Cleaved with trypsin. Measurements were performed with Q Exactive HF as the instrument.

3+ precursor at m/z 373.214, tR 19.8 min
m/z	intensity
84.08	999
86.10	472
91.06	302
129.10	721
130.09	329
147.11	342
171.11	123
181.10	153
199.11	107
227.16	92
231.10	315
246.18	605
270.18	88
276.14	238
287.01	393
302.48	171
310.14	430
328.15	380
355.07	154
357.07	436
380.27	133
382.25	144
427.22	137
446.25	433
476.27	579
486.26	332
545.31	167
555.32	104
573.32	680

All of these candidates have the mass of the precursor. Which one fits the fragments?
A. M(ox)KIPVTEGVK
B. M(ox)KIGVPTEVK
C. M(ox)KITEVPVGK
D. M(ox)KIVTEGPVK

Answer: B
How many b and y ions match? 4 for A, 8 for B, 3 for C and 4 for D.

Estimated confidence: 0.99
Labelled peaks: {"y1": 147.11, "y2": 246.18, "y4": 476.27, "y5": 573.32, "b2": 276.14, "b4": 446.25, "b5": 545.31, "b9^2+": 486.26, "y1-H2O": 129.10, "y1-NH3": 130.09, "y5-H2O": 555.32, "b4-CH4SO": 382.25, "int. IG": 171.11, "int. PT-H2O": 181.10, "int. PT": 199.11, "int. TE": 231.10, "int. IGV": 270.18, "int. PTE-H2O": 310.14, "int. PTE": 328.15, "int. VPTE": 427.22, "K-NH3 immonium": 84.08, "L/I immonium": 86.10}